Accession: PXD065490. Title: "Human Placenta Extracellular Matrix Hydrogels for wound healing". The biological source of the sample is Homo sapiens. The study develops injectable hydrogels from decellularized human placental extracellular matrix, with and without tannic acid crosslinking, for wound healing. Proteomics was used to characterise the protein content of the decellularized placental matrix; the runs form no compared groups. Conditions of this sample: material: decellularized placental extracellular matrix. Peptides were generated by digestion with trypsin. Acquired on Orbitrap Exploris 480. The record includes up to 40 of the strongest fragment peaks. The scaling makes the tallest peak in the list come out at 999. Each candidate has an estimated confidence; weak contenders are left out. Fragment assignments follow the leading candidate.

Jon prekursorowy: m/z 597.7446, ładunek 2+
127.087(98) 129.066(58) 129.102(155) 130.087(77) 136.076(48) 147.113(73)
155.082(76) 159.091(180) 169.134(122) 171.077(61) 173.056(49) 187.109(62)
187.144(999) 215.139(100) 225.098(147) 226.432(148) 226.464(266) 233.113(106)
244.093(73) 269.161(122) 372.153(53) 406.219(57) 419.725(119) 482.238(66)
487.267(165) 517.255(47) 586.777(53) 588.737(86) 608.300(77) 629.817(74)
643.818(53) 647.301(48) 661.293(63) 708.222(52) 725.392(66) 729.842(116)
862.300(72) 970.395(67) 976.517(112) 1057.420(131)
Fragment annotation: y1 +K (147.113); y4 +PGW (487.267); y5 +C[Carbamidomethyl] (647.301); y7 +YC[Carbamidomethyl] (970.395); y8 +S (1057.420); b2 +HS (225.098); b5 +YC[Carbamidomethyl]C[Carbamidomethyl] (708.222); b7 +PG (862.300); y1-H2O (129.102); y1-NH3 (130.087); precursor-H2O 2+ (588.737); Imm-Y (136.076); Imm-W (159.091)
Shortlist:
1. HSYC[Carbamidomethyl]C[Carbamidomethyl]PGWK (confidence 99%)
Molecular formula: C52H71N15O14S2 | Calculated mass: 1193.4746 Da | Precursor mass error: +0.0 ppm | Matched intensity: 28% | Protein match: Fibrillin-2 (FBN2, P35556) | Species: Homo sapiens | Measured neutral mass: 1193.475 Da | Cleavage: one end was not made by the enzyme | Order taken from the database: Y3-C4, P6-G7